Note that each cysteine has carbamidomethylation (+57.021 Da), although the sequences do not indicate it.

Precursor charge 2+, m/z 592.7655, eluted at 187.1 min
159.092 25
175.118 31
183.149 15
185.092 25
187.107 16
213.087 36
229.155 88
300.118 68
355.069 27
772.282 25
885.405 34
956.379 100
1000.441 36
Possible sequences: {"SPDVFSWDPI, carrying a sodium ion in place of a proton (+21.982 Da) at an undetermined site": "uncertain"}
Observed mass: 1183.516 Da
Identified fragments: 229.155 [y2], 885.405 [y7], 1000.441 [y8], 185.092 [b2], 300.118 [b3], 956.379 [b8], 213.087 [PD internal], 159.092 [W immonium]

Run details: The sample was obtained from Pseudomonas aeruginosa PAO1. Experimental condition: material: cells; medium: M9 minimal medium; time: 16 h (mid-log phase). Digestion protease: trypsin. Acquired on Q Exactive.